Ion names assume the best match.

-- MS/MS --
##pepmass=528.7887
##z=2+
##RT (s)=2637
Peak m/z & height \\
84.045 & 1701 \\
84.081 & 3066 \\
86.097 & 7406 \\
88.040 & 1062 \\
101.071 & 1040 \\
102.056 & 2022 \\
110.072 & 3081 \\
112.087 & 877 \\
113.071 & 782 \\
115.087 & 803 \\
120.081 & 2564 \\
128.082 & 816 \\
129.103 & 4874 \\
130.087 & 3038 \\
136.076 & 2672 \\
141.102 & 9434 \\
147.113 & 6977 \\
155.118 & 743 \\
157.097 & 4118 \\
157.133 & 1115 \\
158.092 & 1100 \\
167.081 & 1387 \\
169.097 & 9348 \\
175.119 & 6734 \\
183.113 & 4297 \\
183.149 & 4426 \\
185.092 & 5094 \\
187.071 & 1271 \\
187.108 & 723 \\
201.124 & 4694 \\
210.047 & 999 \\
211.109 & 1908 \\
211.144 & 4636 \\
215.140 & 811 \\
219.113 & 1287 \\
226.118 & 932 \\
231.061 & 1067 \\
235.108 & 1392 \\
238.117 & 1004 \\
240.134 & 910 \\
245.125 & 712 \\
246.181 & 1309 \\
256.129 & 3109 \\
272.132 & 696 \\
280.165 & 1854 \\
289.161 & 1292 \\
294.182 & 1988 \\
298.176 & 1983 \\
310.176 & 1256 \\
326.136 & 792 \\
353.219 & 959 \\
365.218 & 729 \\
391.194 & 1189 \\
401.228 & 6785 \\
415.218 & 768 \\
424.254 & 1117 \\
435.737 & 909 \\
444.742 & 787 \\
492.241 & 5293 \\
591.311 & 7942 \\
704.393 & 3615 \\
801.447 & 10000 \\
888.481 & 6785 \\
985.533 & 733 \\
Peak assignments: 84.045 E-H2O immonium, 86.097 L/I immonium, 102.056 E immonium, 112.087 R-NH3 immonium, 141.102 a2+, 157.097 PS-CO internal, 158.092 y1-NH3+, 167.081 PS-H2O internal, 169.097 b2+, 175.119 y1+, 183.113 VT-H2O internal, 183.149 PL-CO internal, 185.092 PS internal, 201.124 VT internal, 211.144 PL internal, 238.117 b3-H2O+, 256.129 b3+, 280.165 SPL-H2O internal, 298.176 SPL internal, 391.194 y3+, 401.228 y7++, 435.737 y8-H2O++, 444.742 y8++, 492.241 y4+, 591.311 y5+, 704.393 y6+, 801.447 y7+, 888.481 y8+, 985.533 y9+
Top candidate: APSPLVTSER - very strong, 99%
Theoretical neutral mass: 1055.5611 Da; Explained intensity: 68%; Bond coverage: 8 of 9; Source protein: K+/Cl-Cotransporter (kcc-1, S6FWN4); Taxon: Caenorhabditis elegans; Residues whose order the peaks leave open: S8-E9

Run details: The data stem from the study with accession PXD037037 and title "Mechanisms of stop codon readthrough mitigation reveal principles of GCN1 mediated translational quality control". The study's record names Caenorhabditis elegans and Homo sapiens. Proteins were proteolysed with trypsin. Note that the data were acquired on Q Exactive HF with HCD fragmentation.